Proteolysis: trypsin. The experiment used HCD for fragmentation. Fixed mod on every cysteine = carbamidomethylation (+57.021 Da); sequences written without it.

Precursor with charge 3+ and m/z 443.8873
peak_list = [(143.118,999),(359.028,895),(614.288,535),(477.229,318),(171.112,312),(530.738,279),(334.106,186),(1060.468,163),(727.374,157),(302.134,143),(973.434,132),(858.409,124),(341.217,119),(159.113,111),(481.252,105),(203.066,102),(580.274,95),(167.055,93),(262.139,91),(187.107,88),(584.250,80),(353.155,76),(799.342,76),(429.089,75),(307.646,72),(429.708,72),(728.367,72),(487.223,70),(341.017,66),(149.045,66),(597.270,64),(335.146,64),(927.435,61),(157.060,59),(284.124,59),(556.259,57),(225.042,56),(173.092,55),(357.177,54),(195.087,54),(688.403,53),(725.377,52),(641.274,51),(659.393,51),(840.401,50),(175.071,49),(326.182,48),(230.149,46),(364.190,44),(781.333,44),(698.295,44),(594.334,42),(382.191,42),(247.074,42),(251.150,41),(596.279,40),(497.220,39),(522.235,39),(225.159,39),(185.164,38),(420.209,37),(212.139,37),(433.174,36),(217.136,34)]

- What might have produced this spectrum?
  GLVSDMIHGGTKD (very high, 99%)

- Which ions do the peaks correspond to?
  {"a2+": 143.118, "int(VS-CO)": 159.113, "b2+": 171.112, "y3-H2O++": 173.092, "int(SD-CO)": 175.071, "int(VS)": 187.107, "int(HG)": 195.087, "int(SD)": 203.066, "int(TK-H2O)": 212.139, "int(TK)": 230.149, "int(DM)": 247.074, "int(IH)": 251.150, "y2+": 262.139, "int(VSD-H2O)": 284.124, "int(VSD)": 302.134, "y6++": 307.646, "int(SDM)": 334.106, "int(HGGT)": 353.155, "y7++": 364.190, "int(MIH)": 382.191, "y4+": 420.209, "y8++": 429.708, "int(VSDM)": 433.174, "y5+": 477.229, "y9++": 487.223, "int(DMIH)": 497.220, "y10++": 530.738, "y11++": 580.274, "y6-H2O+": 596.279, "y6+": 614.288, "y7+": 727.374, "y8-H2O+": 840.401, "y8+": 858.409, "y9+": 973.434, "y10+": 1060.468}

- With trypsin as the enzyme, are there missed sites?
  1 skipped, after K12.